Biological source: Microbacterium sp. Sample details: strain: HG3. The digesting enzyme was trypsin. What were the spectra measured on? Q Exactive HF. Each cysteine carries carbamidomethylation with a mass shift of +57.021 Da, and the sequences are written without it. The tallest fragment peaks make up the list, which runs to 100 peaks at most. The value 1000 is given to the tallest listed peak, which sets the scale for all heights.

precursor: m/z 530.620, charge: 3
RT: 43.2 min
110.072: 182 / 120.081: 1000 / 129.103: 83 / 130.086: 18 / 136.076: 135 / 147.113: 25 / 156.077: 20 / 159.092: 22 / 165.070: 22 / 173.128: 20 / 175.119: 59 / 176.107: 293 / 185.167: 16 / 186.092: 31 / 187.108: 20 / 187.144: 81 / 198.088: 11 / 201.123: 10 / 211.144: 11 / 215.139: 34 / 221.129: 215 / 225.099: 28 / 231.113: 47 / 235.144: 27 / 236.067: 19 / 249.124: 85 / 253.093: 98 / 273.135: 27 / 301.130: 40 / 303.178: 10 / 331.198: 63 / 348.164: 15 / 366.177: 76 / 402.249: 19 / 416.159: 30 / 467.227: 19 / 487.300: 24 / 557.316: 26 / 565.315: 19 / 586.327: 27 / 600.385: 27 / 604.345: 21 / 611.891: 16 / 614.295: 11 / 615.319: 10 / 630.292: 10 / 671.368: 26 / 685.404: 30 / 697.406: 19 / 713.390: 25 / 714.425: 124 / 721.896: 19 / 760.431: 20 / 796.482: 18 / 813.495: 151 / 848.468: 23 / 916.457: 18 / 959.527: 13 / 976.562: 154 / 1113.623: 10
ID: FTLDHYVNLRPSK
Confidence: very high, 99%
Modifications: none
Elemental formula: C73H112N20O20
Theoretical neutral mass: 1588.8362 Da
Matched intensity: 77%
Bond coverage: 10 of 12
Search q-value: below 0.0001
Interpreted peaks: immonium H (110.07), immonium F (120.08), y1-H2O (129.10), y1-NH3 (130.09), immonium Y (136.08), y1 (147.11), internal-TL-CO (187.14), internal-TL (215.14), a2 (221.13), internal-DH-CO (225.10), b2-H2O (231.11), b2 (249.12), internal-DH (253.09), internal-HY-CO (273.14), internal-HY (301.13), y3 (331.20), internal-LDH (366.18), internal-DHY (416.16), internal-TLDH (467.23), y4 (487.30), y9 2+ (557.32), y5 (600.39), b5 (614.30), y11 2+ (671.37), y6-NH3 (697.41), y6 (714.43), y12 2+ (721.90), y7 (813.50), y8-NH3 (959.53), y8 (976.56), y9 (1113.62)